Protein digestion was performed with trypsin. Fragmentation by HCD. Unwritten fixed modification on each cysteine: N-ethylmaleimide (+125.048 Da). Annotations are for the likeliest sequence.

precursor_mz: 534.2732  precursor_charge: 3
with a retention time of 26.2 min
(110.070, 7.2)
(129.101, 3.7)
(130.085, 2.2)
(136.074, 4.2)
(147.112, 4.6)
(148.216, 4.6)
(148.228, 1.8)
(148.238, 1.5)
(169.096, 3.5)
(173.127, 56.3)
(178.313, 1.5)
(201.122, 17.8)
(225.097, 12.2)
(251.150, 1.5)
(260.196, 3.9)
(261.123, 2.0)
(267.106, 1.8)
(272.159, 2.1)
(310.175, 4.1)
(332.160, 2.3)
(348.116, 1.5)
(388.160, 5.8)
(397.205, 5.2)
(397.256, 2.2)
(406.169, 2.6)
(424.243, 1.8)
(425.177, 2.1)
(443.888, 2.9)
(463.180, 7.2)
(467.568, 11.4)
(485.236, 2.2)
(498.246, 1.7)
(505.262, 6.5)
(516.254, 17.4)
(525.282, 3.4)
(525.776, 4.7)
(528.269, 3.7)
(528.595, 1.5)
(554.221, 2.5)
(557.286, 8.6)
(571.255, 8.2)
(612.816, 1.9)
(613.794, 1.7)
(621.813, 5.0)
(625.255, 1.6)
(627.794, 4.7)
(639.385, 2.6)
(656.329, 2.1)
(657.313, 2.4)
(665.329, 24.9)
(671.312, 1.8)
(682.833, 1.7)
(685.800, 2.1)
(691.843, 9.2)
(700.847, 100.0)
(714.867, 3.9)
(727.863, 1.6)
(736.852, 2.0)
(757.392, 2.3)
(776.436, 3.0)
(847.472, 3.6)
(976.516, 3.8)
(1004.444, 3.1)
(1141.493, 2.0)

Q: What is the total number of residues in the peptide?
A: Its length is 14 residues.

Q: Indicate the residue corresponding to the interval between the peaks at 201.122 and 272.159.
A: The peaks are 71.037 apart, matching alanine (A) with residue mass 71.037.

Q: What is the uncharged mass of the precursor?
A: It comes to 1599.798 Da, via (m/z − 1.00728) × 3.

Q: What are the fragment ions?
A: 147.112 y1, 260.196 y2, 397.256 y3, 639.385 y5, 776.436 y6, 847.472 y7, 424.243 y7 2+, 976.516 y8, 557.286 y9 2+, 621.813 y10 2+, 665.329 y11 2+, 443.888 y11 3+, 700.847 y12 2+, 467.568 y12 3+, 757.392 y13 2+, 505.262 y13 3+, 201.122 b2, 272.159 b3, 671.312 b12 2+, 727.863 b13 2+, 129.101 y1-H2O, 130.085 y1-NH3, 612.816 y10-H2O 2+, 656.329 y11-H2O 2+, 691.843 y12-H2O 2+, 173.127 a2, 528.269 precursor-H2O 3+, 528.595 precursor-NH3 3+, 251.150 HL internal, 267.106 EH internal, 425.177 ASEH internal, 110.070 imm H

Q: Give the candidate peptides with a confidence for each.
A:
- SLASEHEAHLEHIK: confident, 99%